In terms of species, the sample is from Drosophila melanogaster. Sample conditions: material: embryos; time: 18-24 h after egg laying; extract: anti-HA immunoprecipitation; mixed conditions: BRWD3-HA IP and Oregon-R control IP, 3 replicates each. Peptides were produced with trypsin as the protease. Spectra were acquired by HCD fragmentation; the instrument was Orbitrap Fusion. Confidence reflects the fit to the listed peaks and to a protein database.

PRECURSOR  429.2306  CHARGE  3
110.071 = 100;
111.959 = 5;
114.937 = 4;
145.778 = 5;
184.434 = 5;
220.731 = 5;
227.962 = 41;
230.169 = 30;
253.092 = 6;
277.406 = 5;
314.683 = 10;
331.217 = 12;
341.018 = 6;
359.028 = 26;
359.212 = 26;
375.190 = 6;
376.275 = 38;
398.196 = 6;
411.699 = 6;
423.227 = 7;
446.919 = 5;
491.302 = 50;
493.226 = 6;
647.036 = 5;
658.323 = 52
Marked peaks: 110.07 (immonium H) | 230.17 (whole tag) | 253.09 (internal DH) | 314.68 (y3^2) | 331.22 (a1) | 359.21 (b1) | 376.28 (y1) | 398.20 (b5^2) | 423.23 (precursor-18^3) | 491.30 (y2) | 658.32 (b4)
First choice: (tmt)-EPSDHDK(tmt) - very likely
Mods: a TMT 6/10/11-plex tag on the N-terminus and a TMT 6/10/11-plex tag on K7 | Molecular formula: C49[13C]8H90N12[15N]2O19 | Mass error: -1.2 ppm | Cleavages seen: 4 of 6 | Measured neutral mass: 1284.670 Da